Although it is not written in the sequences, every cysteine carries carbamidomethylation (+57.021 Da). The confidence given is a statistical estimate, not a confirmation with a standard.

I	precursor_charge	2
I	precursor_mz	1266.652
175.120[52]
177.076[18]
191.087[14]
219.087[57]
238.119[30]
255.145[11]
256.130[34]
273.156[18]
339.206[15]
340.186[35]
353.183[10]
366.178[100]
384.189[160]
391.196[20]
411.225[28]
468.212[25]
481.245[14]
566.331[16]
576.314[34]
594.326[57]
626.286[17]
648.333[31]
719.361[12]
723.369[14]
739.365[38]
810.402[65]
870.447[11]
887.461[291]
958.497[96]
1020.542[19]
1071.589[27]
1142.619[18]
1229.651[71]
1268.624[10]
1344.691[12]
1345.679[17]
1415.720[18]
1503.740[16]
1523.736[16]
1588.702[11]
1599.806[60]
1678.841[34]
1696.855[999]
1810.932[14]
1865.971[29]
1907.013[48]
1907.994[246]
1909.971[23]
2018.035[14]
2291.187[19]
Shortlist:
1. [+42.0106]-SIPASQPLPPSADSALAPAAGTVTDR, 99%
Monoisotopic mass: 2531.2867 Da
Protein match: carbonic anhydrase (mtcA1, A0ABY3Z9C0)
Residues: 2-27
Taxon: Streptomyces rimosus
Order not shown by the fragments: S1-P3, S5-P7, P10-S11, P18-A20, G21-V23, T24-D25
Annotation:
y1 175.120
internal-PAS-H2O 238.119
internal-PAS 256.130
internal-QPL 339.206
b3 340.186
internal-PPSA 353.183
internal-PASQ 384.189
y3 391.196
b4 411.225
internal-PPSAD 468.212
internal-PASQP 481.245
internal-PASQPL 594.326
y6 648.333
b7 723.369
y9 887.461
y10 958.497
y11 1071.589
y12 1142.619
y13 1229.651
y14 1344.691
y15 1415.720
y17 1599.806
y18-H2O 1678.841
y18 1696.855
y21-NH3 2018.035

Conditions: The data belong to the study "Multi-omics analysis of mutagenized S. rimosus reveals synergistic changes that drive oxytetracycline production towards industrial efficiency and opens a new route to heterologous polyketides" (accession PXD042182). Source organism: Streptomyces rimosus subsp. rimosus. Sample details: material: cells. Digestion of the proteins employed trypsin. Measured on Q Exactive HF. Processing: isotope clusters collapsed and converted to charge 1; other peaks left as measured.